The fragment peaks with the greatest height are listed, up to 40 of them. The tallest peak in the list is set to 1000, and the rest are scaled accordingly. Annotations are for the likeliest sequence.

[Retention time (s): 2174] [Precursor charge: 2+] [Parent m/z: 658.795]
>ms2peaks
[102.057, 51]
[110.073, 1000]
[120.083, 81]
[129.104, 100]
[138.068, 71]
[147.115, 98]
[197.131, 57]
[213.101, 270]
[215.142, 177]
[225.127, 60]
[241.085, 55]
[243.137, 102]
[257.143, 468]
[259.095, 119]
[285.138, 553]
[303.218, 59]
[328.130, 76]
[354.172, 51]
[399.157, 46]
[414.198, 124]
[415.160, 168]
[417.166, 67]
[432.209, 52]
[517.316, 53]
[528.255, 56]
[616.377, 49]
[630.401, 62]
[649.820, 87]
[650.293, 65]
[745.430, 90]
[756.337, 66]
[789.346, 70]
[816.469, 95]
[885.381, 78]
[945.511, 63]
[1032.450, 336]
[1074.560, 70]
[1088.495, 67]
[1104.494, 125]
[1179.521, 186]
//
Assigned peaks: 213.101 [y2]; 328.130 [y3]; 415.160 [y4]; 756.337 [y7]; 885.381 [y8]; 1032.450 [y9]; 1179.521 [y10]; 285.138 [b2]; 432.209 [b3]; 789.346 [b6]; 1104.494 [b9]; 414.198 [b3-H2O]; 257.143 [a2]; 102.057 [E immonium]; 110.073 [H immonium]; 120.083 [F immonium]
Leading candidate: HFFENNISDHG [very high, 99%]
Elemental formula: C58H77N17O19
Theoretical neutral mass: 1315.5582 Da
Explained intensity: 67%
Bond coverage: 8 of 10
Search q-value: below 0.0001
Measured neutral mass: 1315.575 Da
Residues whose order the peaks leave open: H10-G11
Another precursor seems to contribute: ELEEADIVDRK/2 at m/z 658.85, with 147.115 [y1]; 243.137 [b2]; 303.218 [y2]; 517.316 [y4]; 630.401 [y5]; 745.430 [y6]; 816.469 [y7]; 945.511 [y8]; 1074.560 [y9]

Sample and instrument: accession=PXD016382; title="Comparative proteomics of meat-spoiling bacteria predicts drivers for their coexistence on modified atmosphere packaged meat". Recorded for this sample: material: bacterial cells; medium: meat simulation medium; time: exponential growth phase. Digestion: trypsin. Spectra were acquired by HCD fragmentation; the instrument was Q Exactive HF-X.